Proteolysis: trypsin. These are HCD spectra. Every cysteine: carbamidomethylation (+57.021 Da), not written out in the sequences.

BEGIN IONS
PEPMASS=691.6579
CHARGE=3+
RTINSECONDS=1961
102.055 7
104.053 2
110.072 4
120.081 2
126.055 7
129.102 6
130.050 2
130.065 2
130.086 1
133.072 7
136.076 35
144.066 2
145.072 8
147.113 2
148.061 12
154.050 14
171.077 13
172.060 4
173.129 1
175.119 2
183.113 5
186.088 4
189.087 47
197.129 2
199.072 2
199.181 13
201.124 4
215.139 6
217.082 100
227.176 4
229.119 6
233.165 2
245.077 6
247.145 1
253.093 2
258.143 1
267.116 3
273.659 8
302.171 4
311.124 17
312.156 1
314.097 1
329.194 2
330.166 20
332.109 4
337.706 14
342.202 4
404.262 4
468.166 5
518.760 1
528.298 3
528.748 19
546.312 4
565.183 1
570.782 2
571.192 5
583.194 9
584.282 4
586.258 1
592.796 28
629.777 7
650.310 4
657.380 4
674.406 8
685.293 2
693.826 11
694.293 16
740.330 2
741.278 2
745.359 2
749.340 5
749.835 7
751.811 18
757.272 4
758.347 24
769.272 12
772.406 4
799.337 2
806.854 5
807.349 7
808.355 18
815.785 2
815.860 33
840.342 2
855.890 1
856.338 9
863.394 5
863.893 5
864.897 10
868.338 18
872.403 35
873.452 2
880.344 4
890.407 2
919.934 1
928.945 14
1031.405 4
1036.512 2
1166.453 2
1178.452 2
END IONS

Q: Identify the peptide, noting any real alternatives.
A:
- SEILDESDMYTDNRTRK (confidence 99%)

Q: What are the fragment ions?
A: 102.055: Imm-E; 104.053: Imm-M; 129.102: y1-H2O; 130.086: y1-NH3; 136.076: Imm-Y; 147.113: y1; 189.087: a2; 199.072: b2-H2O; 199.181: internal IL-CO; 201.124: internal LD-CO; 217.082: b2; 227.176: internal IL; 229.119: internal LD; 245.077: internal DE; 302.171: a3; 312.156: b3-H2O; 314.097: internal DES-H2O; 329.194: y5-NH3 2+; 330.166: b3; 332.109: internal DES; 337.706: y5 2+; 342.202: internal ILD; 404.262: y3; 518.760: y8-NH3 2+; 528.298: internal NRTR; 584.282: y9-NH3 2+; 592.796: y9 2+; 650.310: y10 2+; 657.380: y5-NH3; 674.406: y5; 693.826: y11 2+; 749.340: y12-H2O 2+; 749.835: y12-NH3 2+; 758.347: y12 2+; 772.406: y6-NH3; 806.854: y13-H2O 2+; 807.349: y13-NH3 2+; 815.860: y13 2+; 863.394: y14-H2O 2+; 863.893: y14-NH3 2+; 872.403: y14 2+; 873.452: y7-NH3; 919.934: y15-H2O 2+; 928.945: y15 2+; 1036.512: y8-NH3